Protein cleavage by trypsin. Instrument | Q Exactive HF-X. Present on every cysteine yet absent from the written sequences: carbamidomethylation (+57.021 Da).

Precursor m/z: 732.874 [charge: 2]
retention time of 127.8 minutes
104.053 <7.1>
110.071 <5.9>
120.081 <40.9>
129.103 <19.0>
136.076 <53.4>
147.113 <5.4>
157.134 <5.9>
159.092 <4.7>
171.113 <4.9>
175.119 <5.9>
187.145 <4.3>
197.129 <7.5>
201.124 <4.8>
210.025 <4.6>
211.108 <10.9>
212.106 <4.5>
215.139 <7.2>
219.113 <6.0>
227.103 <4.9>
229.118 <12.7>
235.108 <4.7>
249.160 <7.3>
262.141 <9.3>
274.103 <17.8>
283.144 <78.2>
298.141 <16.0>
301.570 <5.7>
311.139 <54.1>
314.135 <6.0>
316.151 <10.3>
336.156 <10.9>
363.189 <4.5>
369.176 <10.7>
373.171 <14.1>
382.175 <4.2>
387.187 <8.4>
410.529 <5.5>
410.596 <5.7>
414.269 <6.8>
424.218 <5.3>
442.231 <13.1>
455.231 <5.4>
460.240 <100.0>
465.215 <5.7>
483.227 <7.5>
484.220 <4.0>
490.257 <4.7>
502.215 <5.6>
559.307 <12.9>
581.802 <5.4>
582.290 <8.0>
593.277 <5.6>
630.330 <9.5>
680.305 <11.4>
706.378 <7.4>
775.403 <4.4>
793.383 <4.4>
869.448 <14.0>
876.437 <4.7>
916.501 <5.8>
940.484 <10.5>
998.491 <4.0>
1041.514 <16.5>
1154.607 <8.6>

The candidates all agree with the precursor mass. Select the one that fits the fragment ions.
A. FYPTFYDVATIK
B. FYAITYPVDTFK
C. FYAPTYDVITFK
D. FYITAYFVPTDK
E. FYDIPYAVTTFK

Answer: D (FYITAYFVPTDK).

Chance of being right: 0.99
Fragment assignments: 147.113: y1, 262.141: y2, 363.189: y3, 460.240: y4, 559.307: y5, 706.378: y6, 869.448: y7, 940.484: y8, 1041.514: y9, 1154.607: y10, 311.139: b2, 424.218: b3, 129.103: y1-H2O, 442.231: y4-H2O, 283.144: a2, 187.145: internal IT-CO, 197.129: internal VP, 215.139: internal IT, 235.108: internal AY, 314.135: internal PTD, 336.156: internal TAY, 382.175: internal AYF, 483.227: internal TAYF, 120.081: imm F, 136.076: imm Y